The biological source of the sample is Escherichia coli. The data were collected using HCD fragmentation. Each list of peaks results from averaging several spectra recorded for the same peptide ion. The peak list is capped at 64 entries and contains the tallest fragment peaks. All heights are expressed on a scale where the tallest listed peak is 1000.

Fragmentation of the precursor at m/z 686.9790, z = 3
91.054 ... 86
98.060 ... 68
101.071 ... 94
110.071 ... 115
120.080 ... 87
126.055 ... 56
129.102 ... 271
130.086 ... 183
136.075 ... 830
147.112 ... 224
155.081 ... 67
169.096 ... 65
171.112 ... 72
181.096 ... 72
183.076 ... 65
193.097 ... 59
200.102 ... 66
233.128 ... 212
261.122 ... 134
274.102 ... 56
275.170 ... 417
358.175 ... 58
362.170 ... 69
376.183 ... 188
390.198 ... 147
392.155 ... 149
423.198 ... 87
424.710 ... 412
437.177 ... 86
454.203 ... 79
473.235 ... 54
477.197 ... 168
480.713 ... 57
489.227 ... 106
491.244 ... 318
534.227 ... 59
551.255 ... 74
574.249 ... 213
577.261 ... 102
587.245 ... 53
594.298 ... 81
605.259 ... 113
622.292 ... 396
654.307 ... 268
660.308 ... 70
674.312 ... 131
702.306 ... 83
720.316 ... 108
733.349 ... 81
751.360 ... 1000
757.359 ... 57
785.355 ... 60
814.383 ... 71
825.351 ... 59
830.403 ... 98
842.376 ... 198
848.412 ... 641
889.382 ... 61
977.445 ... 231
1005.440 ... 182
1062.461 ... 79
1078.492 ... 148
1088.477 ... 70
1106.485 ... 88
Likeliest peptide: AQGNMPAYGY(cam)TPPYTDGAK
Estimated confidence: very likely
Elemental formula: C91H131N23O30S
Share of listed intensity explained: 63%
Bonds covered: 8 of 18
Protein: Periplasmic oligopeptide-binding protein OppA (oppA, P23843)
Residues: 334-352
Order not shown by the fragments: A1-Q2, G3-T11, G17-A18
Matched peaks:
| m/z | ion |
|---|---|
| 751.360 | y7 |
| 136.075 | imm. Y |
| 848.412 | y8 |
| 275.170 | y3 |
| 424.710 | y8²⁺ |
| 491.244 | y5 |
| 129.102 | y1-H2O |
| 654.307 | y6 |
| 147.112 | y1 |
| 574.249 | int(PPYTD) |
| 233.128 | int(PY-CO) |
| 376.183 | y7²⁺ |
| 130.086 | y1-NH3 |
| 477.197 | int(PYTD) |
| 390.198 | y4 |
| 261.122 | int(PY) |
| 605.259 | int(PYTDGA) |
| 830.403 | y8-H2O |
| 101.071 | imm. Q |
| 733.349 | y7-H2O |
| 362.170 | int(PYT) |
| 200.102 | b2 |
| 183.076 | b2-NH3 |
| 169.096 | int(PA) |
| 358.175 | int(PPY) |
| 274.102 | int(TDG) |
| 473.235 | y5-H2O |